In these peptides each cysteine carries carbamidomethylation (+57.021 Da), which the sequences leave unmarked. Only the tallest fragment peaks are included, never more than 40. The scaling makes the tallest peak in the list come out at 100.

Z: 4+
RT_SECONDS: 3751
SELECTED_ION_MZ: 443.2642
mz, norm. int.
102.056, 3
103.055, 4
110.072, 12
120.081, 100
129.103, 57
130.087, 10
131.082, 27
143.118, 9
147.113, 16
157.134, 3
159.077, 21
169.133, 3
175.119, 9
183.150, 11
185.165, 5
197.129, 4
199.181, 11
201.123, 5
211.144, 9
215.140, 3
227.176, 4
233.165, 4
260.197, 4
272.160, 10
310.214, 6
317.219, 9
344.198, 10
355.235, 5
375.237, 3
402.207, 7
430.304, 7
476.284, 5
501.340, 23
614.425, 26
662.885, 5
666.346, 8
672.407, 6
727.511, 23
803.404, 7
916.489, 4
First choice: FGLKPIVVLHGYEAVK
Confidence in the match: strong
Theoretical neutral mass: 1769.0240 Da
Precursor mass error: +2.1 ppm
Share of listed intensity explained: 48%
Order not fixed by the main ion series: F1-V8, G11-E13, A14-V15
Peaks accounted for:
102.056  imm E
110.072  imm H
120.081  imm F
129.103  y1-H2O
130.087  y1-NH3
147.113  y1
310.214  internal PIV
317.219  y3
402.207  y7++
666.346  y6
803.404  y7
916.489  y8

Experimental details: Organism: Homo sapiens. Recorded for this sample: material: liver tissue; method: LC-MS/MS, Q Exactive HF. The fragmentation method was HCD.